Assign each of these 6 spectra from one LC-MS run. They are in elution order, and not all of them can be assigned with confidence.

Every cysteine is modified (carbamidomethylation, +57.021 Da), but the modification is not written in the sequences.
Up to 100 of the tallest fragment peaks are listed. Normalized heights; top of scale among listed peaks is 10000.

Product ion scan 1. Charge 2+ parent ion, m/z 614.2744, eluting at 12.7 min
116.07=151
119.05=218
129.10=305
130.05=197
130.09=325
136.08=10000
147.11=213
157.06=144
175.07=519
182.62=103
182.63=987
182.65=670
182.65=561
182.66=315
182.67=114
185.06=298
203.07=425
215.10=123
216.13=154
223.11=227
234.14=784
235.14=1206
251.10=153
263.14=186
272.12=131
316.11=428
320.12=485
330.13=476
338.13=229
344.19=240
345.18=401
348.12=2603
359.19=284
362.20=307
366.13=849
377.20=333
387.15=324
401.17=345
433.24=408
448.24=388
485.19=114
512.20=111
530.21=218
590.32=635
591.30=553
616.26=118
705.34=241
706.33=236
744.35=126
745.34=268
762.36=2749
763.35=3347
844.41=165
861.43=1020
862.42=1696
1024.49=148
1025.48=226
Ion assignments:
m/z 129.10: y1-18
m/z 130.09: y1-17
m/z 136.08: Y immonium
m/z 147.11: y1
m/z 175.07: a2
m/z 185.06: b2-18
m/z 203.07: b2
m/z 216.13: y2-18
m/z 223.11: int(SY-28)
m/z 234.14: y2
m/z 235.14: int(YV-28)
m/z 251.10: int(SY)
m/z 263.14: int(YV)
m/z 272.12: int(VGD)
m/z 338.13: a3
m/z 344.19: y3-18
m/z 345.18: y3-17
m/z 348.12: b3-18
m/z 362.20: y3
m/z 366.13: b3
m/z 401.17: int(VGDE)
m/z 590.32: y5
m/z 705.34: y6
m/z 744.35: y7-18
m/z 745.34: y7-17
m/z 762.36: y7
m/z 844.41: y8-17
m/z 861.43: y8
m/z 1024.49: y9
Top candidate: DSYVGDEVQSK via the M+1 peak
Confidence: 0.55
Alternatives: something else (0.45)

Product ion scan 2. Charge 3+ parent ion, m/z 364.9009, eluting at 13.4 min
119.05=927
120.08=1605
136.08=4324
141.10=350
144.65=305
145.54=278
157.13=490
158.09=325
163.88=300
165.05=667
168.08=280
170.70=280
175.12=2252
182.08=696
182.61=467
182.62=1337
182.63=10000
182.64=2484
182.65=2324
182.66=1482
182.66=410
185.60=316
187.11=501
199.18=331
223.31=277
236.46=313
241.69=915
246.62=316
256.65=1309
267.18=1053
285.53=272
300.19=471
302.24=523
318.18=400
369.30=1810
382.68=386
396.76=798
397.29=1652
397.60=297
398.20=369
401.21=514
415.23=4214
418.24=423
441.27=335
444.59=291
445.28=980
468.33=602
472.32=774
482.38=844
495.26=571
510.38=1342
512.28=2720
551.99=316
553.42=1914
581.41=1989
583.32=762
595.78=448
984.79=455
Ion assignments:
m/z 158.09: y1-17
m/z 175.12: y1
m/z 256.65: y4^2+
m/z 267.18: b2-17
m/z 318.18: y2
m/z 369.30: a3
m/z 397.29: b3
m/z 398.20: y3-17
m/z 415.23: y3
m/z 468.33: int(R[+14.0157]IIA)
m/z 482.38: a4
m/z 495.26: y4-17
m/z 510.38: b4
m/z 512.28: y4
m/z 553.42: a5
m/z 581.41: b5
m/z 583.32: y5
Top candidate: IR[+14.0157]IIAPPE[+14.0157]R
Confidence: 0.90
Intensity explained: 38%
Cleavages seen: 6 of 8

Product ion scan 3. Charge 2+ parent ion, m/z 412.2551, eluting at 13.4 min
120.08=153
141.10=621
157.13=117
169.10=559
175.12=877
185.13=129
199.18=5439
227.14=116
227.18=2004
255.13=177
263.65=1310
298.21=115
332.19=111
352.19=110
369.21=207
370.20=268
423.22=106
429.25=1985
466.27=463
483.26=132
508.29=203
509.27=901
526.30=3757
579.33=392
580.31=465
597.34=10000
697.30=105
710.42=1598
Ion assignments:
m/z 141.10: int(AP-28)
m/z 157.13: int(IA-28)
m/z 169.10: int(AP)
m/z 185.13: int(IA)
m/z 199.18: a2
m/z 227.18: b2
m/z 263.65: y4^2+
m/z 298.21: b3
m/z 332.19: y2
m/z 429.25: y3
m/z 508.29: y4-18
m/z 509.27: y4-17
m/z 526.30: y4
m/z 579.33: y5-18
m/z 580.31: y5-17
m/z 597.34: y5
m/z 710.42: y6
Top candidate: IIAPPE[+14.0157]R[+14.0157]
Confidence: 0.75
Alternatives: ILAPPE[+14.0157]R[+14.0157] (0.15)

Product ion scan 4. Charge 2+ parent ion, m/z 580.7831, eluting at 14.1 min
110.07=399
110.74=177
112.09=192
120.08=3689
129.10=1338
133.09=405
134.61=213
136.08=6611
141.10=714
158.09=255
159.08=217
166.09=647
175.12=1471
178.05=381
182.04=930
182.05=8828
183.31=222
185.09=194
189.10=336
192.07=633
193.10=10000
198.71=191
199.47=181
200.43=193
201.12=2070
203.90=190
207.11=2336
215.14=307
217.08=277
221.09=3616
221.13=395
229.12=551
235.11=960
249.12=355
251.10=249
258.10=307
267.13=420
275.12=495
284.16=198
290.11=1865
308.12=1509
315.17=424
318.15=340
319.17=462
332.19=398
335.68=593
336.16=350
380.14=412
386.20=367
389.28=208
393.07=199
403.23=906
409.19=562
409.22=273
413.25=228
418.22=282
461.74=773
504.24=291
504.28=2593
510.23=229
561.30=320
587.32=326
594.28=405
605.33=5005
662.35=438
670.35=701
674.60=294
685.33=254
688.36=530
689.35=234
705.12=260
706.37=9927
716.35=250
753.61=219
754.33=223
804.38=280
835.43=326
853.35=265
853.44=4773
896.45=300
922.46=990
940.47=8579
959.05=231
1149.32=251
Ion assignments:
m/z 120.08: F immonium
m/z 136.08: Y immonium
m/z 193.10: a2
m/z 207.11: int(SF-28)
m/z 221.09: b2
m/z 221.13: int(FT-28)
m/z 235.11: int(SF)
m/z 249.12: int(FT)
m/z 251.10: int(YS)
m/z 290.11: b3-18
m/z 308.12: b3
m/z 315.17: y2-17
m/z 318.15: int(SFT-18)
m/z 332.19: y2
m/z 336.16: int(SFT)
m/z 386.20: y3-17
m/z 403.23: y3
m/z 418.22: y7-18^2+
m/z 461.74: y8-18^2+
m/z 504.28: y4
m/z 587.32: y5-18
m/z 605.33: y5
m/z 688.36: y6-18
m/z 689.35: y6-17
m/z 706.37: y6
m/z 835.43: y7-18
m/z 853.44: y7
m/z 922.46: y8-18
m/z 940.47: y8
Top candidate: GYSFTTTAE[+14.0157]R[+14.0157]
Confidence: 0.90
Intensity explained: 69%
Cleavages seen: 7 of 9

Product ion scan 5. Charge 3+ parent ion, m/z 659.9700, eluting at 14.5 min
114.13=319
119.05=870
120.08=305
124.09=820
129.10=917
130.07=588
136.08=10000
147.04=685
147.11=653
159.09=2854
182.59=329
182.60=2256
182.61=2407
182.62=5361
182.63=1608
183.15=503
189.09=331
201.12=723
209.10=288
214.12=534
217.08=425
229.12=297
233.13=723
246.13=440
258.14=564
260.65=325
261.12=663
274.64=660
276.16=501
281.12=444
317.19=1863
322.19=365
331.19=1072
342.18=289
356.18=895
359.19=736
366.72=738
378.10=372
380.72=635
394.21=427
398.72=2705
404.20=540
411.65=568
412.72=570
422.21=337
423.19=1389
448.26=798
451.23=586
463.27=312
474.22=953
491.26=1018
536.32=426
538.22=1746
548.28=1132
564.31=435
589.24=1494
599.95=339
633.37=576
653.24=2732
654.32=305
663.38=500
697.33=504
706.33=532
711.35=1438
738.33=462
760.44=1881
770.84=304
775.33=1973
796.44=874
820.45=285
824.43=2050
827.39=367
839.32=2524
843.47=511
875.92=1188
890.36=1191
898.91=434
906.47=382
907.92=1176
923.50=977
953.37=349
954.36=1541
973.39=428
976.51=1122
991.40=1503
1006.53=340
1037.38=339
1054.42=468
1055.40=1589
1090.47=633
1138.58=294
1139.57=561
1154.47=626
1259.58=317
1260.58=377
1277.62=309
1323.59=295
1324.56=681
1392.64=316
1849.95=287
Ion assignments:
m/z 129.10: y1-18
m/z 136.08: Y immonium
m/z 147.11: y1
m/z 159.09: W immonium
m/z 233.13: a2
m/z 258.14: y2-18
m/z 261.12: b2
m/z 276.16: y2
m/z 342.18: b3-18
m/z 359.19: y3-64
m/z 378.10: int(DDM[+15.9949])
m/z 411.65: y6-17^2+
m/z 423.19: y3
m/z 451.23: int(E[+14.0157]HGI)
m/z 474.22: y4-64
m/z 538.22: y4
m/z 589.24: y5-64
m/z 653.24: y5
m/z 654.32: b11-18^2+
m/z 697.33: b6
m/z 706.33: y12-64^2+
m/z 738.33: y12^2+
m/z 775.33: y6-64
m/z 839.32: y6
m/z 875.92: y15-64^2+
m/z 890.36: y7-64
m/z 898.91: y15-18^2+
m/z 907.92: y15^2+
m/z 923.50: b8
m/z 954.36: y7
m/z 991.40: y8-64
m/z 1006.53: b9-18
m/z 1037.38: y8-18
m/z 1055.40: y8
m/z 1139.57: b10
Top candidate: YPVE[+14.0157]HGIITDWDDM[+15.9949]EK
Confidence: 0.90
Intensity explained: 47%
Cleavages seen: 12 of 15

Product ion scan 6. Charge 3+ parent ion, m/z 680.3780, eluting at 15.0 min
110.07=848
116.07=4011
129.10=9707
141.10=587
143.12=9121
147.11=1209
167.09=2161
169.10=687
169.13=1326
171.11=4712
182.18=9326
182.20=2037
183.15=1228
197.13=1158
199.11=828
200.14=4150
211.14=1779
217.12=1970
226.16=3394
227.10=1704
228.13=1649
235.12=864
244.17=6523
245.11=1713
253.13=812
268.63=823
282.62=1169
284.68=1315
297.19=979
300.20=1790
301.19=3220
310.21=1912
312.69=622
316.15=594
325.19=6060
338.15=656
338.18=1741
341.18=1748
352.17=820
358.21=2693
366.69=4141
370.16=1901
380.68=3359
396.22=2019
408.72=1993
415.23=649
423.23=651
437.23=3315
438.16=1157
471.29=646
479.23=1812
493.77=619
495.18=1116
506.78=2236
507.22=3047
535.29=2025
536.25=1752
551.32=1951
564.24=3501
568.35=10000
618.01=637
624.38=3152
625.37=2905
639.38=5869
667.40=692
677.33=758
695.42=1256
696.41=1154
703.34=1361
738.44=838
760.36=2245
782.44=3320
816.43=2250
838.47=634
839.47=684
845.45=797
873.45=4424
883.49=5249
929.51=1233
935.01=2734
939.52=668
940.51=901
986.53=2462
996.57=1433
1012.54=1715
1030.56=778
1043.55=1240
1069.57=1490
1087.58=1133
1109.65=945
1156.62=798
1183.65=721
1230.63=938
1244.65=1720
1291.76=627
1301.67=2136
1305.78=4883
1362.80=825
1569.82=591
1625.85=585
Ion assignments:
m/z 110.07: H immonium
m/z 143.12: a2
m/z 171.11: b2
m/z 200.14: y2-18
m/z 297.19: y3-18
m/z 380.68: b7^2+
m/z 437.23: b8^2+
m/z 493.77: b9^2+
m/z 639.38: y6
m/z 760.36: b7
m/z 839.47: y8
m/z 845.45: a8
m/z 873.45: b8
m/z 935.01: y17^2+
m/z 940.51: y9
m/z 986.53: b9
Top candidate: VAPEEHPILLTEAPLNPKA
Confidence: 0.85
Alternatives: something else (0.15)
Intensity explained: 22%
Cleavages seen: 7 of 18

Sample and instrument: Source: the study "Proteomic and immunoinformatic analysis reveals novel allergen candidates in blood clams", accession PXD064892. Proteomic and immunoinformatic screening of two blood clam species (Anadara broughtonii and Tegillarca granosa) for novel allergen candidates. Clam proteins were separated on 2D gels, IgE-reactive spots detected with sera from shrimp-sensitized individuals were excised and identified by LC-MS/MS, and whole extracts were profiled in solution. The digestion used trypsin. Acquisition instrument: Orbitrap Exploris 240.